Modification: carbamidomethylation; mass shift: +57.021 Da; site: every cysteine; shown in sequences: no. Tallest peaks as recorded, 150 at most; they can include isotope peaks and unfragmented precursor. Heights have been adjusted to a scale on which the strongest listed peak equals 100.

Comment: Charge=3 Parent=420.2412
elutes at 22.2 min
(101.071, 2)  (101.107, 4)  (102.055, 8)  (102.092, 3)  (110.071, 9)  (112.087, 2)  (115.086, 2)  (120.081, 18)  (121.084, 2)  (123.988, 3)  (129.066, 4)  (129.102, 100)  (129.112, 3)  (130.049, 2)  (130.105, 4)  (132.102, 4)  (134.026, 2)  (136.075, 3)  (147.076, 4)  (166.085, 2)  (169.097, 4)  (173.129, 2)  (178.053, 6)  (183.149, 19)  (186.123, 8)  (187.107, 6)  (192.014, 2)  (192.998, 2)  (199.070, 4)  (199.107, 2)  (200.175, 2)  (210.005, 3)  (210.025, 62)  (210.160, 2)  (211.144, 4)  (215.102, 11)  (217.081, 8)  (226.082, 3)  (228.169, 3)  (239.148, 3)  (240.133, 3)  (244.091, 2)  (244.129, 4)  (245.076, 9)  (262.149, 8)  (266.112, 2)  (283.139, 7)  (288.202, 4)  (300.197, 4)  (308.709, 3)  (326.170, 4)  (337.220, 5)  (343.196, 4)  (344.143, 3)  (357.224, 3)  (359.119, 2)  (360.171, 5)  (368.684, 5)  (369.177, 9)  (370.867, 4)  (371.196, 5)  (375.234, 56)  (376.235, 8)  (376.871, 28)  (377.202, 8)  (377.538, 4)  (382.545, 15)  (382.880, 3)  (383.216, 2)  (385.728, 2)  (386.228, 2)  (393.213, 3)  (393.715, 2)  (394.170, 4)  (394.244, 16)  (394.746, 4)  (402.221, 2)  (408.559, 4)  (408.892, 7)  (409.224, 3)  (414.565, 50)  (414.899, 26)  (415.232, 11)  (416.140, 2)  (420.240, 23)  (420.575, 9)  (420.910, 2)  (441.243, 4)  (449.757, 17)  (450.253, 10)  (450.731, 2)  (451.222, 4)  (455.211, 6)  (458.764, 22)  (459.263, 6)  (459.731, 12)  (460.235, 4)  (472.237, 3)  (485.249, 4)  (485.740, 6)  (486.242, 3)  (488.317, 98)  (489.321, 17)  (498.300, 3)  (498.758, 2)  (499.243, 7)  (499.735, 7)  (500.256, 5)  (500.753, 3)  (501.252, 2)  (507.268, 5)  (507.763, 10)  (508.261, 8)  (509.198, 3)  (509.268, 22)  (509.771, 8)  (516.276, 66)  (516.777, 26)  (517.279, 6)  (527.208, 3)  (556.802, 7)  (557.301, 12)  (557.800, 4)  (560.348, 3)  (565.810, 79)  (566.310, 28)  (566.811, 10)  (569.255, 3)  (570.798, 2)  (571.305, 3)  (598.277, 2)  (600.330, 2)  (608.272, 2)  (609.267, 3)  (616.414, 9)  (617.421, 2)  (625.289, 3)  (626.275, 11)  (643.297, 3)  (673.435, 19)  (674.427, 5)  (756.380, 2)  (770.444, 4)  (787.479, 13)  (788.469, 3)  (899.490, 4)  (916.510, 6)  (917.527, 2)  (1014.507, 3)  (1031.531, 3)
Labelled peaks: 132.102: y1 | 288.202: y2 | 375.234: y3 | 488.317: y4 | 616.414: y5 | 308.709: y5^2 | 673.435: y6 | 337.220: y6^2 | 787.479: y7 | 394.244: y7^2 | 916.510: y8 | 458.764: y8^2 | 1031.531: y9 | 516.276: y9^2 | 565.810: y10^2 | 228.169: b2 | 343.196: b3 | 472.237: b4 | 643.297: b6 | 357.224: y3-H2O | 300.197: y5-NH3^2 | 770.444: y7-NH3 | 385.728: y7-NH3^2 | 899.490: y8-NH3 | 449.757: y8-H2O^2 | 450.253: y8-NH3^2 | 1014.507: y9-NH3 | 507.268: y9-H2O^2 | 507.763: y9-NH3^2 | 556.802: y10-H2O^2 | 557.301: y10-NH3^2 | 210.160: b2-H2O | 211.144: b2-NH3 | 326.170: b3-NH3 | 455.211: b4-NH3 | 569.255: b5-NH3 | 625.289: b6-H2O | 626.275: b6-NH3 | 101.107: a1 | 200.175: a2 | 414.565: parent-NH3^3 | 420.240: parent^3 | 186.123: int(GK) | 187.107: int(VD-CO) | 215.102: int(VD) | 217.081: int(DE-CO) | 226.082: int(EN-H2O) | 244.091: int(EN) | 245.076: int(DE) | 344.143: int(VDE) | 359.119: int(DEN) | 416.140: int(DENG) | 102.055: imm(E) | 112.087: imm(R-NH3) | 129.112: imm(R) | 376.235: y3 isotope | 386.228: y7-NH3^2 isotope | 394.746: y7^2 isotope | 414.899: parent-NH3^3 isotope | 415.232: parent-NH3^3 2nd isotope | 420.575: parent^3 isotope | 420.910: parent^3 2nd isotope | 459.263: y8^2 isotope | 489.321: y4 isotope | 508.261: y9-NH3^2 isotope | 516.777: y9^2 isotope | 517.279: y9^2 2nd isotope | 557.800: y10-NH3^2 isotope | 566.310: y10^2 isotope | 566.811: y10^2 2nd isotope | 617.421: y5 isotope
Interpretation: KVDENGKISRL, firm, 99%
Modifications: none; Chemical formula: C53H95N17O18; Theoretical neutral mass: 1257.7041 Da; Share of listed intensity explained: 61%; Bonds covered: 10 of 10; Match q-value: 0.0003; Protein match: Ubiquitin-ribosomal protein eS31 fusion protein (RPS27A, P62979); Position in protein: 107-117; Protein's organism: Homo sapiens; Precursor neutral mass: 1257.702 Da

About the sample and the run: The analysed material came from Homo sapiens. Sample details: material: prefrontal cortex, sarkosyl-insoluble filament extract; clinical group: FTLD-TDP type C; extract: sarkosyl-insoluble, chymotrypsin digest; fraction: 1. Protein digestion was performed with chymotrypsin. These are HCD spectra acquired on Q Exactive Plus.